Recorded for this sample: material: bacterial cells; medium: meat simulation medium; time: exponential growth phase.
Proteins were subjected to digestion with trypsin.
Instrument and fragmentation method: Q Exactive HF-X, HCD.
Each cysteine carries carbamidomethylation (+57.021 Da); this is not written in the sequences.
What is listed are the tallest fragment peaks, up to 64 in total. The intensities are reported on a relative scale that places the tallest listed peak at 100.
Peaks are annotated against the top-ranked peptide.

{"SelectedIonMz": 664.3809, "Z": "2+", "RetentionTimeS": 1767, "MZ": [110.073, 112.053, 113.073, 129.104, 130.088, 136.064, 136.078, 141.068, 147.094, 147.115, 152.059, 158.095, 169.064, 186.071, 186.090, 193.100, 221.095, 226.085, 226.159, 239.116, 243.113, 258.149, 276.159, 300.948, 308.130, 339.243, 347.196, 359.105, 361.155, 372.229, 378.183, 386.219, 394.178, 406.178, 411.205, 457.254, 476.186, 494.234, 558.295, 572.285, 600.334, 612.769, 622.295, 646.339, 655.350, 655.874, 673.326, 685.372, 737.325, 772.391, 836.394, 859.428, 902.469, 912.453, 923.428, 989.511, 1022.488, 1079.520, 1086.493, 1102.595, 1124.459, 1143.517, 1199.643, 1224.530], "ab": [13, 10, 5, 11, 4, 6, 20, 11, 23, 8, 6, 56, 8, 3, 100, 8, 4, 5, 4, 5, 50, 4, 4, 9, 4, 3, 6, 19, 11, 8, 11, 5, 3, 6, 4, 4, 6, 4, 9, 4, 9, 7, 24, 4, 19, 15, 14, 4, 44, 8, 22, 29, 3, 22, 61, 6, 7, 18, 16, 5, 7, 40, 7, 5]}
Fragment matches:
- y1-NH3, 158.095
- b2, 226.159
- b3, 339.243
- y11^2+, 600.334
- prec-NH3^2+, 655.874
- y8, 902.469
- y9, 989.511
- y10, 1102.595
- y11, 1199.643
Plausible peptides:
* KPLSNQVEVTGR: fairly confident
Mods: none; Molecular formula: C56H98N18O19; Calculated monoisotopic mass: 1326.7256 Da; Mass error: +16.3 ppm; Cleavages seen: 4 of 11
Further peaks fit a co-eluting peptide: NAGYSVDGAM[+15.9949]AEK, charge 2, m/z 664.80; its peaks: y1 147.115, b2 186.090, b3 243.113, y2 276.159, y3 347.196, b4 406.178, y4 494.234, y6 622.295, y7 737.325, y8 836.394, y9 923.428, y10 1086.493, y11 1143.517